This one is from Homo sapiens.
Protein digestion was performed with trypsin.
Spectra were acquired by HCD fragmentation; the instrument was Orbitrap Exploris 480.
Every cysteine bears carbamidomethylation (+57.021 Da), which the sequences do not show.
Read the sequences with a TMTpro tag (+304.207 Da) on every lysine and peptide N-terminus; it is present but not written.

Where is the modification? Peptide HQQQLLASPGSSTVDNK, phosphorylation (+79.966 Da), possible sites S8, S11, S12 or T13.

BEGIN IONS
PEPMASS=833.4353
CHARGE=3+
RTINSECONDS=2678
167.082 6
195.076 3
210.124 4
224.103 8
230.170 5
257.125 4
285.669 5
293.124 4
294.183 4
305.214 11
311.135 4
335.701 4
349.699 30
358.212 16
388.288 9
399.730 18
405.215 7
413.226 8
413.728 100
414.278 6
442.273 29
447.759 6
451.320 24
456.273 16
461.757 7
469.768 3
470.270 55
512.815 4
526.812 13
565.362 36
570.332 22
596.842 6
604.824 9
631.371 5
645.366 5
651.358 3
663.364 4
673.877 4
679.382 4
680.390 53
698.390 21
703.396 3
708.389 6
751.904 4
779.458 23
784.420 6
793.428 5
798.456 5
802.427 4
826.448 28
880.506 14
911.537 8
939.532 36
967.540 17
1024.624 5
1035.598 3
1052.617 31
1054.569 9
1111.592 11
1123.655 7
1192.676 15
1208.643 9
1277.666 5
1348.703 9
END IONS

S8 is the modified position, so the peptide reads HQQQLLAS[+79.9663]PGSSTVDNK. Supporting ion data: y7 at 1054.569, y8 at 1111.592 and y9 at 1208.643. Fit: S8, not S11. Evidence: y6 at 967.540, y7 at 1054.569 and y8 at 1111.592. Fits S8. Does not fit S12. The ions y5 at 880.506, y6 at 967.540 and y8 at 1111.592 fit S8 and not T13.

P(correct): 0.99
Matched peaks: 257.125 -> internal QQ, 285.669 -> b2²⁺, 305.214 -> tag ion, 349.699 -> b3²⁺, 405.215 -> b4-NH3²⁺, 413.728 -> b4²⁺, 414.278 -> a1, 442.273 -> b1, 451.320 -> y1, 461.757 -> b5-NH3²⁺, 470.270 -> b5²⁺, 526.812 -> b6²⁺, 565.362 -> y2, 570.332 -> b2, 596.842 -> b8-H3PO4²⁺, 604.824 -> y9²⁺, 645.366 -> b9-H3PO4²⁺, 663.364 -> y3-NH3, 673.877 -> b10-H3PO4²⁺, 680.390 -> y3, 698.390 -> b3, 779.458 -> y4, 798.456 -> a4, 826.448 -> b4, 880.506 -> y5, 911.537 -> a5, 939.532 -> b5, 967.540 -> y6, 1024.624 -> a6, 1035.598 -> b6-NH3, 1052.617 -> b6, 1054.569 -> y7, 1111.592 -> y8, 1123.655 -> b7, 1192.676 -> b8-H3PO4, 1208.643 -> y9, 1277.666 -> y10-H3PO4, 1348.703 -> y11-H3PO4